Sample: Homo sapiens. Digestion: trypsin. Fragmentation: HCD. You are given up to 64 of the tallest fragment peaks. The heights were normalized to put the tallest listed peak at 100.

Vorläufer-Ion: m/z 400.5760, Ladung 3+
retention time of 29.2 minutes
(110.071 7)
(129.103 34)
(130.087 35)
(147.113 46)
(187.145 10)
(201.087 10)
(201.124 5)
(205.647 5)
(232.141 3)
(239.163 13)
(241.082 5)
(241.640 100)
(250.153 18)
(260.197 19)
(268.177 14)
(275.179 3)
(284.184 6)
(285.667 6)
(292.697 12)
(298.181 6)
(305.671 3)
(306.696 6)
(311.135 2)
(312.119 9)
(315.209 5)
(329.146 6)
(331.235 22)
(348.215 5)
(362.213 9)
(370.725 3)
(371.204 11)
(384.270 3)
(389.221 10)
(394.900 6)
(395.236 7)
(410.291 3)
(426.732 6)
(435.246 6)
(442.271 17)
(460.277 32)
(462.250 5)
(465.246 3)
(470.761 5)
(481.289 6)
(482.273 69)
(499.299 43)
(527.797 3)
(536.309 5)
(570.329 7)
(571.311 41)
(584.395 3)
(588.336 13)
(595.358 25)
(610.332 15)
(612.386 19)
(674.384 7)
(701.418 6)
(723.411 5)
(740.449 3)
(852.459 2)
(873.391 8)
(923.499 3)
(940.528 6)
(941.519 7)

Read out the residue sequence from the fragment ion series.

With m/z 400.5760 and charge 3+, the precursor has a neutral mass of 1198.706 Da.

y fragments, read from the C-terminus, starting with one water and one proton (19.018):
y1 147.113: +128.095 = K
y2 260.197: +113.084 = L/I
y3 331.235: +71.038 = A
y4 460.277: +129.042 = E
y5 588.336: +128.059 = Q
y6 701.418: +113.082 = L/I
Intact peptide (MH+) less the final y ion: 498.30 = residues not identified by this step

b-ion series, N-terminus onward, starting at 1.007 (a proton):
b 384.270: +383.263 = residues not identified by this step
b 499.299: +115.029 = D
b 612.386: +113.087 = L/I
b 740.449: +128.063 = Q
b 940.528: +200.079 = possibly A + E
End of the b ladder to MH+ - H2O: 241.17 = possibly K + L/I

These singly charged ions give only part of the sequence: [gap 383.263]DLQEALK. Any L could be I.

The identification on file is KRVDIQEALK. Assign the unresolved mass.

Gap 383.263 -> KRV (383.264)
Its calculated mass is 1198.703 Da, and the precursor gives 1198.706.

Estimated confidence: 99%
Assigned peaks:
129.103 y1-H2O
130.087 y1-NH3
147.113 y1
201.087 internal EA
241.640 b4-NH3 2+
250.153 b4 2+
260.197 y2
268.177 b2-NH3
285.667 y5-H2O 2+
298.181 b5-NH3 2+
306.696 b5 2+
311.135 internal QEA-H2O
329.146 internal QEA
331.235 y3
362.213 b6-NH3 2+
370.725 b6 2+
371.204 internal RVD
384.270 b3
394.900 parent-NH3 3+
395.236 parent-NH3 3+ M+1
426.732 b7-NH3 2+
435.246 b7 2+
442.271 y4-H2O
460.277 y4
462.250 b8-NH3 2+
470.761 b8 2+
481.289 b4-H2O
482.273 b4-NH3
499.299 b4
527.797 y9-NH3 2+
536.309 y9 2+
570.329 y5-H2O
571.311 y5-NH3
588.336 y5
595.358 b5-NH3
612.386 b5
701.418 y6
723.411 b6-NH3
740.449 b6
852.459 b7-NH3
923.499 b8-NH3
940.528 b8